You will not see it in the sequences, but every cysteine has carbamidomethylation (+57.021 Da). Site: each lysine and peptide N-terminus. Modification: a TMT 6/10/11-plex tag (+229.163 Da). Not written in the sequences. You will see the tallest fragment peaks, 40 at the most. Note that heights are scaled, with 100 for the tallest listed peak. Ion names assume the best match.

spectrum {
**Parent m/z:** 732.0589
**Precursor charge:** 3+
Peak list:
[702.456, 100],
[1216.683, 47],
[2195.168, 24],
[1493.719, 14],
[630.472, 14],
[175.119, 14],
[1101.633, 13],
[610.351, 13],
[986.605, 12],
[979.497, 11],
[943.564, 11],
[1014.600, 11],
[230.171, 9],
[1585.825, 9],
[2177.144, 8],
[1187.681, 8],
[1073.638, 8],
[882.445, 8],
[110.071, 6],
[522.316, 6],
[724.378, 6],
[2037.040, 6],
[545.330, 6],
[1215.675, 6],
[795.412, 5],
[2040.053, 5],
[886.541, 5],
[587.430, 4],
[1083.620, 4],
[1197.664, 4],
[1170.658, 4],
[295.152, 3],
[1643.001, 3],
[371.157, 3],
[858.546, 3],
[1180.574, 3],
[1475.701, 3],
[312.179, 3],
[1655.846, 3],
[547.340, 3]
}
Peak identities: 110.07 [H immonium], 175.12 [y1], 230.17 [cleaved tag], 295.15 [y2-NH3], 312.18 [y2], 371.16 [internal PSAD], 522.32 [y4], 587.43 [b1], 702.46 [b2], 724.38 [y6], 795.41 [y7], 858.55 [a4], 882.45 [y8], 886.54 [b4], 943.56 [b5], 979.50 [y9], 986.61 [a6], 1014.60 [b6], 1073.64 [a7], 1083.62 [b7-H2O], 1101.63 [b7], 1180.57 [y11], 1187.68 [a8], 1197.66 [b8-H2O], 1215.68 [b8], 1475.70 [y15-NH3], 1585.83 [b12], 1655.85 [b13-NH3]
Best candidate: KDPSGASNPSADSPLHR
Confidence: secure, 99%
Runners-up: none close
Calculated mass: 2193.1544 Da
Mass error: +0.2 ppm
Backbone bonds with an ion: 14 of 16
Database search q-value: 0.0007
From protein: Hepatocyte nuclear factor 3-alpha (FOXA1, P55317)
Position in protein: 295-311
Protein's organism: Homo sapiens
Precursor neutral mass: 2193.155 Da

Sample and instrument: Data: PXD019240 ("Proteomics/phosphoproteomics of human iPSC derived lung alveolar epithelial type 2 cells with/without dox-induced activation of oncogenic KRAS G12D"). Species of origin: Homo sapiens. Sample conditions: strain: iPSC line with NKX2-1 GFP and SFTPC tdTomato reporters; material: iPSC-derived alveolar epithelial type 2 cells; genotype: doxycycline-inducible KRAS G12D in AAVS1; extract: whole proteome; tmt mix: doxycycline vs vehicle. Peptides were produced with trypsin as the protease. The peptides were measured on Q Exactive HF-X. The peak lists were processed by MaxQuant, which moves fragments of known charge to their 1+ m/z.